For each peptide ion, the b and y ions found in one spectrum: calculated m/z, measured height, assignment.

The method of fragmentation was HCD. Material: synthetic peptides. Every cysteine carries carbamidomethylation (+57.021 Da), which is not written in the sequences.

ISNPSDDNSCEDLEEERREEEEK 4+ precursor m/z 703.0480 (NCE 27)
201.123 8 b2
276.155 2 y2
315.166 4 b3
488.246 1 y7 2+
656.281 2 y15 3+
694.296 2 y16 3+
732.638 2 y17 3+
738.352 4 y11 2+
770.980 4 y18 3+
795.866 2 y12 2+
799.991 7 y19 3+
832.342 100 y20 3+
845.346 1 b21 3+
860.387 2 y13 2+
870.356 14 y21 3+
888.360 2 b22 3+
899.367 7 y22 3+
940.402 4 y14 2+
983.918 2 y15 2+
1040.940 2 y16 2+
1098.453 1 y17 2+
1155.967 5 y18 2+
1199.483 5 y19 2+
1248.009 4 y20 2+

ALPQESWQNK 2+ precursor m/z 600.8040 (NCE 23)
185.128 3 b2
508.743 100 y8 2+
565.285 1 y9 2+
662.326 2 y5
791.368 3 y6
919.427 1 y7
1016.480 11 y8

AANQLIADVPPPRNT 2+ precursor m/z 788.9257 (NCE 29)
143.081 2 b2
257.124 4 b3
385.183 11 b4
487.262 3 y4
498.267 18 b5
584.315 13 y5
611.351 7 b6
681.368 100 y6
780.436 17 y7
797.415 4 b8
895.463 12 y8
896.484 7 b9
966.500 29 y9
1079.584 20 y10
1192.668 6 y11